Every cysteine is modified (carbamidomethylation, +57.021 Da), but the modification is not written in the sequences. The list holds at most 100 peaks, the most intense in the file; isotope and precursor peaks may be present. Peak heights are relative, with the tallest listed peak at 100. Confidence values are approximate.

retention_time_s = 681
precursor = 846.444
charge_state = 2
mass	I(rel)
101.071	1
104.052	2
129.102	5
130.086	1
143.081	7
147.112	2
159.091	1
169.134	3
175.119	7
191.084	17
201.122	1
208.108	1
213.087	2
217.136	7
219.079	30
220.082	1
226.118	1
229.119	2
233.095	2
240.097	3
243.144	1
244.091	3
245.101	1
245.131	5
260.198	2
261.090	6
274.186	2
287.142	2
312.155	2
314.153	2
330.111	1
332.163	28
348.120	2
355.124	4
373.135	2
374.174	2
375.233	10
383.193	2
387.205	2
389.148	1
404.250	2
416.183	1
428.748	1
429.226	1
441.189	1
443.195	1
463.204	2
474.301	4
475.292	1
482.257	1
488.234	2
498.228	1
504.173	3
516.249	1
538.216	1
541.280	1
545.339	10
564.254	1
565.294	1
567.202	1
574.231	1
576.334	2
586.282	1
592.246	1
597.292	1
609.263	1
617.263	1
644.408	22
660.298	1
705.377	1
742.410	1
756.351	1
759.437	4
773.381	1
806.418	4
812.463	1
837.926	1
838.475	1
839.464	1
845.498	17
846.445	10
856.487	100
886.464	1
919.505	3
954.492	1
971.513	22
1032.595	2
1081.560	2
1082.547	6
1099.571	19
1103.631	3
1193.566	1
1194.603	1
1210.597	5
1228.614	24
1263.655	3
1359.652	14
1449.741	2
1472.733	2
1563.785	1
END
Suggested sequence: KNWCALITETAGSLK
Posterior probability: 90%
Could also be: none
Mods: only the fixed ones
Formula: C74H122N20O23S
Calculated monoisotopic mass: 1690.8712 Da
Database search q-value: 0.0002
Measured neutral mass: 1690.873 Da
Peak annotations: 147.112: y1; 260.198: y2; 404.250: y4; 475.292: y5; 576.334: y6; 705.377: y7; 806.418: y8; 919.505: y9; 1032.595: y10; 1103.631: y11; 1263.655: y12; 1449.741: y13; 1563.785: y14; 243.144: b2; 429.226: b3; 660.298: b5; 773.381: b6; 886.464: b7; 129.102: y1-H2O; 130.086: y1-NH3; 226.118: b2-NH3; 756.351: b6-NH3; 837.926: parent-NH3(2+); 846.445: parent(2+); 159.091: immonium W

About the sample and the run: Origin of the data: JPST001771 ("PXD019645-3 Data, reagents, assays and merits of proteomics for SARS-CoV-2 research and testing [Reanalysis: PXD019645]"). Recorded for this sample: material: cells. Protease: trypsin. Analysis was carried out on Orbitrap Fusion Lumos.